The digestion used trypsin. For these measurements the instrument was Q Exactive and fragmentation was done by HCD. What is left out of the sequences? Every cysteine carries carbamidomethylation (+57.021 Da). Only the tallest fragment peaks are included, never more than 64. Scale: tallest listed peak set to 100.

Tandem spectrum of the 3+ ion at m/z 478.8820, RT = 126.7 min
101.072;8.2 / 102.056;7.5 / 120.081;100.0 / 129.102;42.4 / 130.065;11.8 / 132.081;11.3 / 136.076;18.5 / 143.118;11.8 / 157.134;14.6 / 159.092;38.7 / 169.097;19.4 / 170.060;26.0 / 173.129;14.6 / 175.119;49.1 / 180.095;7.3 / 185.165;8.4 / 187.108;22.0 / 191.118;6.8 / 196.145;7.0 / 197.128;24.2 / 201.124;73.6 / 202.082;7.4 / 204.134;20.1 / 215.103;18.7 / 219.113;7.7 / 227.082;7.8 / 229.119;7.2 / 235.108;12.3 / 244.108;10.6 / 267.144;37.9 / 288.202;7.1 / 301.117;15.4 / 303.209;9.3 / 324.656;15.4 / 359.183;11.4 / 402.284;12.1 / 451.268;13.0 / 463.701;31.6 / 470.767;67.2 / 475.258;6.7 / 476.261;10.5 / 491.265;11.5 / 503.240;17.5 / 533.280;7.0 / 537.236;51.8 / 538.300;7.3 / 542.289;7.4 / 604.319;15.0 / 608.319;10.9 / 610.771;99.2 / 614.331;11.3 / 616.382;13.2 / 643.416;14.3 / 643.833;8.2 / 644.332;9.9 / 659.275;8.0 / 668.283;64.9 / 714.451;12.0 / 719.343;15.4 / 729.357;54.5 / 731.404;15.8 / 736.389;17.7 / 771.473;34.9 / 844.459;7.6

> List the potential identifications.
VDFFYDDSRDR
Confidence: very high

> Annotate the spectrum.
175.12 = y(1) +R, 533.28 = y(4) +SRD, 267.14 = y(4)^2, 324.66 = y(5)^2 +D, 463.70 = y(7)^2 +YD, 537.24 = y(8)^2 +F, 610.77 = y(9)^2 +F, 668.28 = y(10)^2 +D, 215.10 = b(2) +VD, 659.28 = y(10)-H2O^2, 187.11 = a(2), 120.08 = imm(F), 136.08 = imm(Y)

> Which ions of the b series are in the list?
b2.

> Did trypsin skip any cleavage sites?
After R9; 1 in total.

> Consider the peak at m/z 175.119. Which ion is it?
The ion observed at m/z 175.119 is y(1). It represents the last residue (R), charge 1+.

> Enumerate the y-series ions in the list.
y1, y4, y5, y7, y8, y9 and y10.